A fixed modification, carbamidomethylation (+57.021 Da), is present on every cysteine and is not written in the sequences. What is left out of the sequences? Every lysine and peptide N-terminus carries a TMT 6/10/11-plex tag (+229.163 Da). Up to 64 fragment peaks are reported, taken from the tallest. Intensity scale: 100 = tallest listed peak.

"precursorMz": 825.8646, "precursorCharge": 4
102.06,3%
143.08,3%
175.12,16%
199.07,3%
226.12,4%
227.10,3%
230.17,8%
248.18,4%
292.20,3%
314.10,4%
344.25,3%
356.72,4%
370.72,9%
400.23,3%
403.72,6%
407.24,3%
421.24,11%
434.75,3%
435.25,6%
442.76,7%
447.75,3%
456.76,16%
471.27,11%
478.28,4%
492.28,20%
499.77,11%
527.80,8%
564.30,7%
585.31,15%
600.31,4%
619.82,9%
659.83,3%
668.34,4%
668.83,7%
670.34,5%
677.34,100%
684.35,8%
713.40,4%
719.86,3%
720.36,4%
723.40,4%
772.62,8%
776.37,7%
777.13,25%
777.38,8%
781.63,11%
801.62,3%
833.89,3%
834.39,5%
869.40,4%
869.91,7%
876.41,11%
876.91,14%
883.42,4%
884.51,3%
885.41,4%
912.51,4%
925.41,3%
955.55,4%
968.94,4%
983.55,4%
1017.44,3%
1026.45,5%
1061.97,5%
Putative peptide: RGPAETAAADS[Phospho]EADT[Phospho]DPEEERIEAGPAR
Estimated confidence: very strong
Formula: C125[13C]4H209N38[15N]O58P2 | Calculated mass: 3299.4183 Da | Explained intensity: 70% | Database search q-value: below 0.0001 | From protein: F-box only protein 31 (Fbxo31, Q3TQF0) | Position in protein: 23-50 | Species: Mus musculus
Peak assignments: {"102.06": "E immonium", "143.08": "AA internal", "175.12": "y1", "226.12": "GPA internal", "227.10": "PE internal", "230.17": "cleaved tag", "370.72": "b5++", "400.23": "y4", "421.24": "b6++", "435.25": "y8++", "447.75": "b7-H2O++", "456.76": "b7++", "471.27": "y5", "492.28": "b8++", "499.77": "y9++", "527.80": "b9++", "564.30": "y10++", "585.31": "b10++", "600.31": "y6", "619.82": "b11-H3PO4++", "668.34": "y12-H2O++", "668.83": "y12-NH3++", "677.34": "y12++", "684.35": "b12-H3PO4++", "713.40": "y7", "719.86": "b13-H3PO4++", "720.36": "b13-H3PO4++ isotope", "723.40": "b5-NH3", "776.37": "y14-H3PO4++", "777.38": "b14-H3PO4++", "833.89": "y15-H3PO4++", "834.39": "y15-H3PO4++ isotope", "869.40": "y16-H3PO4++", "869.91": "y16-H3PO4++ isotope", "884.51": "a7", "912.51": "b7", "955.55": "a8", "983.55": "b8"}

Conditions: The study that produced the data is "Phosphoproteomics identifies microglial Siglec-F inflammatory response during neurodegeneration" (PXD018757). This sample is of Mus musculus origin. Experimental condition: method: TMT labelled, phosphopeptide enrichment, LC-MS/MS. The peptides come from proteins digested with trypsin. Frag. method: HCD.